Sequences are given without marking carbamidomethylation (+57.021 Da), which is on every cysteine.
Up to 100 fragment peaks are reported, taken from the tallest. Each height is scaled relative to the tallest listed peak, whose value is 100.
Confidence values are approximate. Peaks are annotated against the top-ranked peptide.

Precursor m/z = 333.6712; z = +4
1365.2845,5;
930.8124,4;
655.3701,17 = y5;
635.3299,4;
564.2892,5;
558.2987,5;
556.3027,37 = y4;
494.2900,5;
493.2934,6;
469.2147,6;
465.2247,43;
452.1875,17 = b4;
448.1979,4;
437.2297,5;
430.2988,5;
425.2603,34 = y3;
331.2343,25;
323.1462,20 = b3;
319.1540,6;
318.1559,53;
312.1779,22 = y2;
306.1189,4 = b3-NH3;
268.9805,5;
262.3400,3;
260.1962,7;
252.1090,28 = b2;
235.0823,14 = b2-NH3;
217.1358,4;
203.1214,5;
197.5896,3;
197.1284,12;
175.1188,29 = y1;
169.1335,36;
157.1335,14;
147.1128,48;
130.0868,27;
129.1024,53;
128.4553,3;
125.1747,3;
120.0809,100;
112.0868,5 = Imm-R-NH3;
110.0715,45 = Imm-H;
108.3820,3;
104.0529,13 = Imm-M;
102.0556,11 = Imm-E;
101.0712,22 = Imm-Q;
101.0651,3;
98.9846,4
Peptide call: NHAEQPVMIHR (prob. 0.99)
PTMs: none
Elemental formula: C56H90N20O16S
Mass error: -0.6 ppm
Explained intensity: 38%
Cleavages seen: 8 of 10
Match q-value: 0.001
Protein: Threonine--tRNA ligase (thrS, P56071)
Taxon: Helicobacter pylori
Neutral mass: 1330.656 Da
Order taken from the database: N1-H2, Q5-P6

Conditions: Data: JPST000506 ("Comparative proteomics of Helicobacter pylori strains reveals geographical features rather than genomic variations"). Sample conditions: organism: Helicobacter pylori. Peptides were produced with trypsin as the protease.